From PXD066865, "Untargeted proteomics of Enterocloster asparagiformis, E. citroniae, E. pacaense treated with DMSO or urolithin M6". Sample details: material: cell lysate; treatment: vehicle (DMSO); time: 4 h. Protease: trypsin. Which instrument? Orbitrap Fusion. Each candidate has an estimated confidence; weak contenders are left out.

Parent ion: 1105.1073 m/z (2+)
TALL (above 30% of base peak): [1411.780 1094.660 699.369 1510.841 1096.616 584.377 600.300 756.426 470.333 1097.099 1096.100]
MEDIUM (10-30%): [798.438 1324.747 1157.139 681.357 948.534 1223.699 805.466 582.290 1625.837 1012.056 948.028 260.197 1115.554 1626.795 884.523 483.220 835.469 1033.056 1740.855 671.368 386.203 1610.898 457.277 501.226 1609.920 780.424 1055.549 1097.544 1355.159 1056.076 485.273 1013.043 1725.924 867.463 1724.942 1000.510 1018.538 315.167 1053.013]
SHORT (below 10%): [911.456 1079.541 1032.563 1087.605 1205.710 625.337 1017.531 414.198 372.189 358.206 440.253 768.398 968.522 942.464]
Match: VSGAGLDVVSTEPIKGDNPLLK 99%
Chemical formula: C97H165N25O33 | Calculated monoisotopic mass: 2208.2002 Da | Matched intensity: 62% | Order not shown by the fragments: V1-S2, G3-A4, P13-I14, G16-D17, P19-L20, L21-K22
Peak identities:
y13: 1411.780
y10: 1094.660
b8: 699.369
y5: 584.377
b7: 600.300
y7: 756.426
y4: 470.333
p-H2O²⁺: 1096.100
b9: 798.438
y12: 1324.747
b8-H2O: 681.357
y18²⁺ M+1: 948.534
y11: 1223.699
y15²⁺: 805.466
b7-H2O: 582.290
b17: 1625.837
y20²⁺: 1012.056
y18²⁺: 948.028
y2: 260.197
b12: 1115.554
y8: 884.523
a6: 457.277
y15: 1609.920
b9-H2O: 780.424
b12-H2O: 1097.544
b6: 485.273
b10-H2O: 867.463
y16: 1724.942
b4: 315.167
b5: 372.189